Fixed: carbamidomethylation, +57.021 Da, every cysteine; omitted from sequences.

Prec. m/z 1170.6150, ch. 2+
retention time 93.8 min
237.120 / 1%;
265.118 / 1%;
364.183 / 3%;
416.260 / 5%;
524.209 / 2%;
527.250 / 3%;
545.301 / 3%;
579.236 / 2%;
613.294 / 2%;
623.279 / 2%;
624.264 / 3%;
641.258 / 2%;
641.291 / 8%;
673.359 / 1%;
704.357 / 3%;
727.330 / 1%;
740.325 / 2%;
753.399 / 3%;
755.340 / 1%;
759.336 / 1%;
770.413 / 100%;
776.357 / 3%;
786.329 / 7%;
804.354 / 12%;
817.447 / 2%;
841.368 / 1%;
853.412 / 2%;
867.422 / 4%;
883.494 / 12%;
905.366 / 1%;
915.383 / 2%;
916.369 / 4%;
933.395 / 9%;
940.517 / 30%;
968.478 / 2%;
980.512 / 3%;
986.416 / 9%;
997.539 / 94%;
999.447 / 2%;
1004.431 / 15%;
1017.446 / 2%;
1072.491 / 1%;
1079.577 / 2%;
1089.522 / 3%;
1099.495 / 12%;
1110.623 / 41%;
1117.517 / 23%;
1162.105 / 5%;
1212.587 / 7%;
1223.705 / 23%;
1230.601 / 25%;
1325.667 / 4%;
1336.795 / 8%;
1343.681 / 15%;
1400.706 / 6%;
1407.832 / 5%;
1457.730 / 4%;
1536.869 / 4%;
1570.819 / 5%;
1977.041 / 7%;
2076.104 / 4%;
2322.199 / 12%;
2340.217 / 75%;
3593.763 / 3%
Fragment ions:
416.26	y4+
545.30	y5+ +E
673.36	y6+ +Q
770.41	y7+ +P
883.49	y8+ +L
940.52	y9+ +G
997.54	y10+ +G
1110.62	y11+ +L
1223.71	y12+ +L
1336.80	y13+ +L
1407.83	y14+ +A
1536.87	y15+ +E
1977.04	y18+ +YNY
2076.10	y19+ +V
265.12	b2+ +TY
364.18	b3+ +V
527.25	b4+ +Y
641.29	b5+ +N
804.35	b6+ +Y
933.40	b7+ +E
1004.43	b8+ +A
1117.52	b9+ +L
1230.60	b10+ +L
1343.68	b11+ +L
1400.71	b12+ +G
1457.73	b13+ +G
1570.82	b14+ +L
980.51	y10-NH3+
623.28	b5-H2O+
624.26	b5-NH3+
915.38	b7-H2O+
916.37	b7-NH3+
986.42	b8-H2O+
1212.59	b10-H2O+
1325.67	b11-H2O+
237.12	a2+
613.29	a5+
776.36	a6+
1089.52	a9+
1162.11	parent-NH3++
2340.22	parent+
Peptide: TYVYNYEALLLGGLPQEGLAR
Posterior probability: 0.99
Also possible: none
Monoisotopic mass: 2339.2161 Da
Bonds covered: 16 of 20

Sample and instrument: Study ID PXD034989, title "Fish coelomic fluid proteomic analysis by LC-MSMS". The proteins underwent trypsin digestion. The spectra were recorded on timsTOF Pro.